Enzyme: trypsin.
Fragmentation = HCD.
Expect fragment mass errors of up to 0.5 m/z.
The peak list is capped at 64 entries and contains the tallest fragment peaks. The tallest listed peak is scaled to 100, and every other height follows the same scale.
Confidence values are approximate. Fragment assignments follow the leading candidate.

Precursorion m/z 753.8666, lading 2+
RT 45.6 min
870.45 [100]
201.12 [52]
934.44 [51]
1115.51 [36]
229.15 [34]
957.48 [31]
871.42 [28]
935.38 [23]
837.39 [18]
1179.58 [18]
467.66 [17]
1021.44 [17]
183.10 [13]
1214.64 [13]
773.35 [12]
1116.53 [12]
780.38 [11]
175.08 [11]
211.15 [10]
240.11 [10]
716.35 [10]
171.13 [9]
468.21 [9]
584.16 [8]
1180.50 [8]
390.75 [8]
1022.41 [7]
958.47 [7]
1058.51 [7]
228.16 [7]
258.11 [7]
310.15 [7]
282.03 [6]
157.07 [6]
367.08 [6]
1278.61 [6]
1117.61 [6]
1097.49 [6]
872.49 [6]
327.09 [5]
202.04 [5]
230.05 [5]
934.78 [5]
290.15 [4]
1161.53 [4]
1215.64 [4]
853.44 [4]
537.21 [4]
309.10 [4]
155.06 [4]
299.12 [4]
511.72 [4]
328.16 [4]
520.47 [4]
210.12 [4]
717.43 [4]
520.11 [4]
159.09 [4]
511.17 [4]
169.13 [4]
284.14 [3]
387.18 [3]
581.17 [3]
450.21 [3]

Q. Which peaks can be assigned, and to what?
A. y1-H2O+ at 157.07; y1+ at 175.08; a2+ at 201.12; b2-H2O+ at 211.15; b2+ at 229.15; y2+ at 290.15; b3-H2O+ at 310.15; b3+ at 328.16; y8++ at 467.66; b5-H2O+ at 468.21; y4+ at 584.16; y6+ at 780.38; y7+ at 837.39; y8+ at 934.44; y9+ at 1021.44; y9+ isotope at 1022.41; y11-H2O+ at 1161.53; y11+ at 1179.58; y11+ isotope at 1180.50; y12+ at 1278.61

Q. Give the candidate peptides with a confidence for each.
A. EVVGTSPGPVFM(ox)DR
Reliability: 99%

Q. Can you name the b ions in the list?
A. b2 and b3.